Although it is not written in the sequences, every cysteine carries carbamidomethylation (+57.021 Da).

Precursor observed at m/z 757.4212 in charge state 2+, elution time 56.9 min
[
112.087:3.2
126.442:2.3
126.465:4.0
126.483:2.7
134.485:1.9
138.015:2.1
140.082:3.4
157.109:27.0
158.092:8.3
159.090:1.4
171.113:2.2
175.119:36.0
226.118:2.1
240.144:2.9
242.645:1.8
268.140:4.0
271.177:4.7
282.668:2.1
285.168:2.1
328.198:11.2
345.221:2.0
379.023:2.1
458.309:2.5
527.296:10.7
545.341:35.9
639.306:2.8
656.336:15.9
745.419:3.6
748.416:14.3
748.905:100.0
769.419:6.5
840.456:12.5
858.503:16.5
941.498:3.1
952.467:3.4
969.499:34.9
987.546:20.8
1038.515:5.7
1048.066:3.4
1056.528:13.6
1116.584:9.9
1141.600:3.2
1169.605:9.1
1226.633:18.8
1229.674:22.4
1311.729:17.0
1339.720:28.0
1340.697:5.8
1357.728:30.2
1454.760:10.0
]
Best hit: RQLEEIAESLGLR, 99%
Chemical formula: C64H112N20O22
Precursor mass error: +1.2 ppm
Intensity explained: 92%
Backbone bonds with an ion: 12 of 12
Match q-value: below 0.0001
Neutral mass: 1512.828 Da
Order not shown by the fragments: none
Fragment annotation: 112.087 -> Imm-R-NH3; 157.109 -> y1-H2O; 158.092 -> y1-NH3; 171.113 -> internal-LG; 175.119 -> y1; 268.140 -> b2-NH3; 271.177 -> y2-NH3; 285.168 -> b2; 328.198 -> y3-NH3; 345.221 -> y3; 458.309 -> y4; 527.296 -> b4; 545.341 -> y5; 639.306 -> b5-NH3; 656.336 -> b5; 745.419 -> y7; 748.416 -> parent-H2O++; 748.905 -> parent-NH3++; 769.419 -> b6; 840.456 -> b7; 858.503 -> y8; 941.498 -> a8; 952.467 -> b8-NH3; 969.499 -> b8; 987.546 -> y9; 1038.515 -> b9-H2O; 1056.528 -> b9; 1116.584 -> y10; 1169.605 -> b10; 1226.633 -> b11; 1229.674 -> y11; 1311.729 -> a12; 1339.720 -> b12; 1340.697 -> y12-NH3; 1357.728 -> y12

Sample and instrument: Taxonomy: Sordaria macrospora. Recorded for this sample: strain: R19027 (wild type); genotype: wild type; genome: PRJNA391581; material: mycelium; time: 7 days; medium: BMM liquid medium; method: trypsin digestion, pH 8. Digestion enzyme: trypsin.